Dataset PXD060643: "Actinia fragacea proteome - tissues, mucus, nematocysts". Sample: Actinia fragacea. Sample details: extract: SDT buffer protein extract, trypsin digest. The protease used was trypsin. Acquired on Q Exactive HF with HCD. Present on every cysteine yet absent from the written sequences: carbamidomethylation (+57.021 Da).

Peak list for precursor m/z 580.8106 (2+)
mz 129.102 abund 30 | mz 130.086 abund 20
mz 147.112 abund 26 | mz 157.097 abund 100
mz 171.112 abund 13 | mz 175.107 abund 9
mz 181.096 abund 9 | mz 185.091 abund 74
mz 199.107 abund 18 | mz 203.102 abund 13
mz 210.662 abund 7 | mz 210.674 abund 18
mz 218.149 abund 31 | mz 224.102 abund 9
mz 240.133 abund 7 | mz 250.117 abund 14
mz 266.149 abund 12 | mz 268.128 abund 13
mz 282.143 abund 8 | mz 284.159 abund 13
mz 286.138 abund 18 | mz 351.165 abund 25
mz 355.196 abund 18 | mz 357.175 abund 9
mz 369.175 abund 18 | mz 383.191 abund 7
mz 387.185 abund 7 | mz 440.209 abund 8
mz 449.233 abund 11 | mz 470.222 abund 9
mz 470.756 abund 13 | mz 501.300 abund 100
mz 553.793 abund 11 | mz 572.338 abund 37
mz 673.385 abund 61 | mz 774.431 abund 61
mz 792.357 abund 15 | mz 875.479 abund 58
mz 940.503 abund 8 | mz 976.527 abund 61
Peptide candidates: {"SPTTTTAPSVAK": "99%"}
Formula: C49H85N13O19
Calculated monoisotopic mass: 1159.6085 Da
Explained intensity: 84%
Protein: Titin-like isoform X3 (LOC116288075, A0A6P8HDK5)
Location: 14783-14794
Observed mass: 1159.607 Da
Order not shown by the fragments: S1-P2, P8-V10
Annotation:
mz 129.102 abund 30 "y1-H2O" | mz 130.086 abund 20 "y1-NH3"
mz 147.112 abund 26 "y1" | mz 157.097 abund 100 "a2"
mz 171.112 abund 13 "int. VA" | mz 175.107 abund 9 "int. TT-CO"
mz 181.096 abund 9 "int. PT-H2O" | mz 185.091 abund 74 "b2"
mz 199.107 abund 18 "int. PT" | mz 203.102 abund 13 "int. TT"
mz 210.662 abund 7 "unassigned" | mz 210.674 abund 18 "unassigned"
mz 218.149 abund 31 "y2" | mz 224.102 abund 9 "unassigned"
mz 240.133 abund 7 "unassigned" | mz 250.117 abund 14 "unassigned"
mz 266.149 abund 12 "int. PSV-H2O" | mz 268.128 abund 13 "b3-H2O"
mz 282.143 abund 8 "unassigned" | mz 284.159 abund 13 "int. PSV"
mz 286.138 abund 18 "b3" | mz 351.165 abund 25 "unassigned"
mz 355.196 abund 18 "int. APSV" | mz 357.175 abund 9 "int. TAPS"
mz 369.175 abund 18 "b4-H2O" | mz 383.191 abund 7 "unassigned"
mz 387.185 abund 7 "b4" | mz 440.209 abund 8 "unassigned"
mz 449.233 abund 11 "unassigned" | mz 470.222 abund 9 "b5-H2O"
mz 470.756 abund 13 "unassigned" | mz 501.300 abund 100 "y5"
mz 553.793 abund 11 "unassigned" | mz 572.338 abund 37 "y6"
mz 673.385 abund 61 "y7" | mz 774.431 abund 61 "y8"
mz 792.357 abund 15 "unassigned" | mz 875.479 abund 58 "y9"
mz 940.503 abund 8 "unassigned" | mz 976.527 abund 61 "y10"